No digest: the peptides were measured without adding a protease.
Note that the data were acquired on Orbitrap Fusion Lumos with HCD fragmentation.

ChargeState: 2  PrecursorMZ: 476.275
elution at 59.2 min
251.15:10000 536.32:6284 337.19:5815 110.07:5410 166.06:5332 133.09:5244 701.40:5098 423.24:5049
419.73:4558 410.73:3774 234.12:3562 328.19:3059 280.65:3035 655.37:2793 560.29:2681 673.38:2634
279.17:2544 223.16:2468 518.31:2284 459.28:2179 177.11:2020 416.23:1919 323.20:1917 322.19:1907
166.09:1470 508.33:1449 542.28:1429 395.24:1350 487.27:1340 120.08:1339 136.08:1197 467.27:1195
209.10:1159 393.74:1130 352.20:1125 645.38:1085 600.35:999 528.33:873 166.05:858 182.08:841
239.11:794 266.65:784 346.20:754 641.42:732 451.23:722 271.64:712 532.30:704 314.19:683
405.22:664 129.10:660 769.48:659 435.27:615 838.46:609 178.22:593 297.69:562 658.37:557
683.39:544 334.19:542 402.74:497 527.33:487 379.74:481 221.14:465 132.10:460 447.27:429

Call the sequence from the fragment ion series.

Precursor record: m/z 476.275 | charge 2+ | neutral mass 950.535 Da.

The y series is read from the C-terminus and starts from water plus a proton (19.018):
y1 166.09: +147.07 = F
y2 279.17: +113.08 = L/I
y3 416.23: +137.06 = H
y4 487.27: +71.04 = A
y5 600.35: +113.08 = L/I
y6 701.40: +101.05 = T
y7 838.46: +137.06 = H
Last y ion to whole peptide (MH+): 113.08 = L/I

b ladder, read from the N-terminal end, beginning with a proton (1.007):
b2 251.15: +250.14 = possibly H + L/I (order not shown)
b3 352.20: +101.05 = T
b5 536.32: +184.12 = possibly A + L/I (order not shown)
b6 673.38: +137.06 = H
Last b -> MH+ - H2O (whole peptide): 260.15 = possibly F + L/I (order not shown)

IHTIAHLF, calculated mass 950.534 Da, is the peptide that was matched. The ladders do not distinguish L from I.

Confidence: 99%
Peaks accounted for: 166.09 y1, 279.17 y2, 416.23 y3, 487.27 y4, 600.35 y5, 701.40 y6, 838.46 y7, 419.73 y7++, 251.15 b2, 352.20 b3, 536.32 b5, 673.38 b6, 337.19 b6++, 393.74 b7++, 683.39 y6-H2O, 410.73 y7-H2O++, 334.19 b3-H2O, 447.27 b4-H2O, 518.31 b5-H2O, 655.37 b6-H2O, 328.19 b6-H2O++, 223.16 a2, 508.33 a5, 645.38 a6, 467.27 precursor-H2O++, 209.10 internal-AH, 239.11 internal-HT, 322.19 internal-IAH, 423.24 internal-HTIA, 435.27 internal-IAHL, 110.07 imm. H, 120.08 imm. F